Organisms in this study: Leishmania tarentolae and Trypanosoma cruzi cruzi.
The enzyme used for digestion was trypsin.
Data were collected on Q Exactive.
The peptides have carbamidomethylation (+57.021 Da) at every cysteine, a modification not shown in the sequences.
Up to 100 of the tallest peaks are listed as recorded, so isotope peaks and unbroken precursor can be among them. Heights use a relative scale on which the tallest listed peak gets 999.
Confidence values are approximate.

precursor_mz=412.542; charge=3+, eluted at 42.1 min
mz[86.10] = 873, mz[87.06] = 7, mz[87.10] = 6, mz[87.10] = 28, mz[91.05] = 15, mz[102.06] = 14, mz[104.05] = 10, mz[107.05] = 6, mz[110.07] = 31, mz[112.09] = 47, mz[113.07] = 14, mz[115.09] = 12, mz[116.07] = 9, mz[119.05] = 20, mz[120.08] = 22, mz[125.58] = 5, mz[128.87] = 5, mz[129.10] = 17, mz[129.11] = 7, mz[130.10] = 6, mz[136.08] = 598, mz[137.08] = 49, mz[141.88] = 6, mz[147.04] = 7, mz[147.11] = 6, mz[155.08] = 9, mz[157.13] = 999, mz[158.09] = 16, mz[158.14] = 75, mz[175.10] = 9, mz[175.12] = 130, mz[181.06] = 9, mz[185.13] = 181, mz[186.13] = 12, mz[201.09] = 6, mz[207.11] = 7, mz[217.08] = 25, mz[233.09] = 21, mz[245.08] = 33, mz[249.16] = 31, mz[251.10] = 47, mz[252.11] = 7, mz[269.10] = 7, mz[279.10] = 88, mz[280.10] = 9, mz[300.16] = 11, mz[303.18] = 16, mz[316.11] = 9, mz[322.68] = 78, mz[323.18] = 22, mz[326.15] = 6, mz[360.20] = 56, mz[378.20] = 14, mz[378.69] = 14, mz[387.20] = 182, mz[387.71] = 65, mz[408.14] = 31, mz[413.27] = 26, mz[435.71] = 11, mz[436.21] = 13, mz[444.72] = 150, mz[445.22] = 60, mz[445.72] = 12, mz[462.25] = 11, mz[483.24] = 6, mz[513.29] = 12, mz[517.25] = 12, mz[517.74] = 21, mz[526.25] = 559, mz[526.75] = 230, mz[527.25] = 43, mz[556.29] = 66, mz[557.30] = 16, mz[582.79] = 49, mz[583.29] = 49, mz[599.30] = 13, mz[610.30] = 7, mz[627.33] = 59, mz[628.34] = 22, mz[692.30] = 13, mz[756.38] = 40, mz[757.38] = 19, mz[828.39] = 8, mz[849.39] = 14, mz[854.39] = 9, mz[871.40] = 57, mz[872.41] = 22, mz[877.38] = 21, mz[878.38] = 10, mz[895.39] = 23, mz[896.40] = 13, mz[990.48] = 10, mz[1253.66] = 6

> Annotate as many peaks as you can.
ion	m/z
y1 +R	175.12
y2 +Q	303.18
y3 +G	360.20
y6++ +AGR	322.68
y7++ +E	387.20
y8++ +D	444.72
y9++ +Y	526.25
y10++ +L	582.79
b2 +AL	185.13
y1-NH3	158.09
y5-NH3	556.29
y6-NH3	627.33
y7-NH3	756.38
y7-H2O++	378.20
y7-NH3++	378.69
y8-NH3	871.40
y8-H2O++	435.71
y8-NH3++	436.21
y9-H2O++	517.25
y9-NH3++	517.74
a2	157.13
internal-EA	201.09
internal-DE-CO	217.08
internal-DE	245.08
internal-YD-CO	251.10
internal-YD	279.10
internal-DEA	316.11
internal-YDE	408.14
imm L/I	86.10
imm E	102.06
imm R-NH3	112.09
imm R	129.11
imm Y	136.08
imm L/I 13C	87.10
imm Y 13C	137.08
a2 13C	158.14
b2 13C	186.13
internal-YD-CO 13C	252.11
internal-YD 13C	280.10
y6++ 13C	323.18
y7++ 13C	387.71
y8++ 13C	445.22
y8++ 13C2	445.72
y9++ 13C	526.75
y9++ 13C2	527.25
y5-NH3 13C	557.30
y10++ 13C	583.29
y6-NH3 13C	628.34
y7-NH3 13C	757.38
y8-NH3 13C	872.41

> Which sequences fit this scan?
ALYDEAGRGQR (99%)

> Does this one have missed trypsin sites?
Missed cleavages: 1; C-terminal to R8.

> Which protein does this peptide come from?
Enoyl-CoA hydratase/isomerase domain-containing protein (LtaPh_3633800, A0A640KUU3, Leishmania tarentolae), residues 1015 to 1025.

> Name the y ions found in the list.
y1, y2, y3, y6, y7, y8, y9 and y10.

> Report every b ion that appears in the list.
b2.